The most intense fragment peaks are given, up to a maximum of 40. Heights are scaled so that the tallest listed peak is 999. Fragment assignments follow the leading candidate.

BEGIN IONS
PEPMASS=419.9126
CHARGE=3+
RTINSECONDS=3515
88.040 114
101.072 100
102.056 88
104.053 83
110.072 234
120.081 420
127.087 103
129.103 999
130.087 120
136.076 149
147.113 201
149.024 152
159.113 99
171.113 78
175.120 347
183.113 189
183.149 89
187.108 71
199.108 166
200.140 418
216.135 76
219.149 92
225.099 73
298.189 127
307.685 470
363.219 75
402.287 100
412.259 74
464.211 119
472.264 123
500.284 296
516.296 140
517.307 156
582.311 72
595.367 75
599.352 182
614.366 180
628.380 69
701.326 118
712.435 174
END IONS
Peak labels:
m/z 175.12: y1 +R
m/z 402.29: y3 +KV
m/z 517.31: y4 +D
m/z 614.37: y5 +P
m/z 307.69: y5^2+
m/z 472.26: y8^2+ +LTD
m/z 216.14: b2 +KS
m/z 500.28: y4-NH3
m/z 199.11: b2-NH3
m/z 88.04: imm(D)
Rank 1: KSVLTDPDKVR
Posterior probability: 99%
PTMs: none
Formula: C54H96N16O18
Calculated mass: 1256.7089 Da
Mass error: +5.7 ppm
Explained intensity: 29%
Bond coverage: 6 of 10
Protein: Lysine-specific demethylase 3A (Kdm3a, Q6PCM1)
Protein positions: 511-521
Taxon: Mus musculus
Neutral mass: 1256.716 Da

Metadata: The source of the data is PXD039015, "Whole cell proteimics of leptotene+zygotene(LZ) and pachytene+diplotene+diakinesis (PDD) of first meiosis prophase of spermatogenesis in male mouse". This one is from Mus musculus. Enzyme used for proteolysis: trypsin. Setup: Q Exactive Plus, HCD.